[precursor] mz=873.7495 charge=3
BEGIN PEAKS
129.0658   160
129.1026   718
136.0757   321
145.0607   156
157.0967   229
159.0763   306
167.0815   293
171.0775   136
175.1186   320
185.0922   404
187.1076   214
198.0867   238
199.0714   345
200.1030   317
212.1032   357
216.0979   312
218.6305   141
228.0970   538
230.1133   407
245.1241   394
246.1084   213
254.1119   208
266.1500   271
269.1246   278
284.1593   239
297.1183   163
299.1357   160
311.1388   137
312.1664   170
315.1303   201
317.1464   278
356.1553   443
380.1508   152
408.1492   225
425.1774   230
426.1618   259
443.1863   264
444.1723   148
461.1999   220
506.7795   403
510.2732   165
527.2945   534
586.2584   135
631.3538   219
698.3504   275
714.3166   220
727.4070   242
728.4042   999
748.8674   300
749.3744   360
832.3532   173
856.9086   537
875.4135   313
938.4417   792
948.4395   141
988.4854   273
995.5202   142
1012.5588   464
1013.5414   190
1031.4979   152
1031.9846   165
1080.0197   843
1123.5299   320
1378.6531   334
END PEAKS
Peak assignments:
136.0757 → imm Y
145.0607 → b_2
157.0967 → int. SP-CO
159.0763 → int. GT
167.0815 → int. SP-H2O
175.1186 → y_1
185.0922 → int. SP
187.1076 → int. SV
198.0867 → int. QS-H2O
212.1032 → int. PN
216.0979 → int. QS
228.0970 → b_3-H2O
230.1133 → int. TQ
246.1084 → b_3
266.1500 → int. PSV-H2O
269.1246 → int. PNG
284.1593 → int. PSV
299.1357 → int. TQS-H2O
312.1664 → y_3-NH3
317.1464 → int. TQS
356.1553 → b_4-H2O
443.1863 → b_5-H2O
444.1723 → b_5-NH3
461.1999 → b_5
506.7795 → y_9²⁺
510.2732 → y_5-NH3
527.2945 → y_5
698.3504 → y_13²⁺
727.4070 → y_7
748.8674 → y_14²⁺
749.3744 → y_14²⁺ isotope
856.9086 → y_16²⁺
938.4417 → y_17²⁺
995.5202 → y_9-NH3
1012.5588 → y_9
1031.4979 → y_19²⁺
1080.0197 → y_20²⁺
1123.5299 → y_21²⁺
1378.6531 → y_13-NH3
Possible identities:
  SGTQSPSVYSETPNGDERSIPTGPR | high, 99%
Modified residues: none
Monoisotopic mass: 2618.2209 Da
Mass error: +2.2 ppm
Observed mass: 2618.227 Da

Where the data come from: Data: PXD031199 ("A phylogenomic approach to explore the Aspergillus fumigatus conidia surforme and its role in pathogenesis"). Experimental condition: material: conidial surface peptides (trypsin shaving); medium: potato dextrose agar. The peptides result from digestion with trypsin. Instrument | Q Exactive HF.